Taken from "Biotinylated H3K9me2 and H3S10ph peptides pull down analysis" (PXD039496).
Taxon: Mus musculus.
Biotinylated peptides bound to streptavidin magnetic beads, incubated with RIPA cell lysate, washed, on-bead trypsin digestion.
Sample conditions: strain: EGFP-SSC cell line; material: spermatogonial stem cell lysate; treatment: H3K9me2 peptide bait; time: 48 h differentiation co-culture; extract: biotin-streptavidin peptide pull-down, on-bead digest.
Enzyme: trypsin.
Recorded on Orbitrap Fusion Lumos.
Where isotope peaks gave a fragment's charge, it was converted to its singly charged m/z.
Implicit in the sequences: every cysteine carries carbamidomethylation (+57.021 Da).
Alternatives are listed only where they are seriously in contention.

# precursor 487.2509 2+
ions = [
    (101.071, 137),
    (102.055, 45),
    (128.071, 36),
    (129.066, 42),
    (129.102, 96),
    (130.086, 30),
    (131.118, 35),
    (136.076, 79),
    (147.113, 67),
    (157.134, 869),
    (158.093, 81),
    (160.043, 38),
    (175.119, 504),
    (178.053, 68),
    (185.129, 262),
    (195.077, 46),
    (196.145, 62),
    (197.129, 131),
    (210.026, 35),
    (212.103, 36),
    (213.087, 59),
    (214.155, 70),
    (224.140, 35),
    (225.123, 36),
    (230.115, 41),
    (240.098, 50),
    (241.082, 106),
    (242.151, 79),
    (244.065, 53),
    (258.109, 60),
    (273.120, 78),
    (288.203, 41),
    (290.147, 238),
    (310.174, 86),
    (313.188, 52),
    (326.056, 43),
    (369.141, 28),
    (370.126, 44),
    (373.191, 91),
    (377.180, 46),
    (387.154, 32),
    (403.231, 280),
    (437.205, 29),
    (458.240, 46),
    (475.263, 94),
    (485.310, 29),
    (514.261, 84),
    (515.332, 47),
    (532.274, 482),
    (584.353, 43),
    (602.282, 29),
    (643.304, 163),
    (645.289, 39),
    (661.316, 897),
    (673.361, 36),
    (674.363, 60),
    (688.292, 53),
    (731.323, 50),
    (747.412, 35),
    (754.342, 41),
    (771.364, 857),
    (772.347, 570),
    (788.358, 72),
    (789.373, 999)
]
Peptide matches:
1) ALQEEIDR (very high)
Elemental formula: C40H68N12O16
Monoisotopic mass: 972.4876 Da
Matched intensity: 76%
Backbone bonds with an ion: 6 of 7
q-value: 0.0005
Source protein: Lysine-rich nucleolar protein 1 (Knop1, Q9Z2Q2)
Location: 338-345
Taxon: Mus musculus
Neutral mass: 972.487 Da
Order taken from the database: A1-L2
Peak assignments:
- imm Q, 101.071
- imm E, 102.055
- a2, 157.134
- y1-17, 158.093
- y1, 175.119
- b2, 185.129
- internal-LQ-28, 214.155
- internal-QE-28, 230.115
- internal-QE-18, 240.098
- internal-LQ, 242.151
- internal-QE, 258.109
- y2-17, 273.120
- y2, 290.147
- b3, 313.188
- internal-QEE-18, 369.141
- internal-QEE, 387.154
- y3, 403.231
- y4-18, 514.261
- y4, 532.274
- y5-18, 643.304
- y5, 661.316
- y6-18, 771.364
- y6-17, 772.347
- y6, 789.373